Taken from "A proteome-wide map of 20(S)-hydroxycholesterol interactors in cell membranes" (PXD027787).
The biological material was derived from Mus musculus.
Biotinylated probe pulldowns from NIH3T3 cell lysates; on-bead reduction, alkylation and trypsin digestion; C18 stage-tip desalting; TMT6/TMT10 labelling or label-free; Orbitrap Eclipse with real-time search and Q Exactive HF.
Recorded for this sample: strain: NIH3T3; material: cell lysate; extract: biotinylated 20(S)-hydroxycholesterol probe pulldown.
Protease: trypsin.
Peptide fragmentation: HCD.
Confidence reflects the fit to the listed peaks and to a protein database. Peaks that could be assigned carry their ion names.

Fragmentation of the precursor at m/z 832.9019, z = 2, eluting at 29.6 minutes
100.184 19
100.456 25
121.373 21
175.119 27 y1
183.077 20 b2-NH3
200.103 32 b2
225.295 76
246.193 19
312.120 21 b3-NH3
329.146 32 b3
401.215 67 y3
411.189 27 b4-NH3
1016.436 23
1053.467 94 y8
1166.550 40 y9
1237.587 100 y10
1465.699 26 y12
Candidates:
1. QAEVAIEC(+57.02)SIYPER (99%)
Mods: carbamidomethylation on C8
Elemental formula: C71H113N19O25S
Calculated monoisotopic mass: 1663.7876 Da
Mass error: +1.0 ppm
Explained intensity: 73%
Bond coverage: 7 of 13
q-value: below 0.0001
Protein's organism: Mus musculus
Order taken from the database: Q1-A2, E7-Y11, P12-E13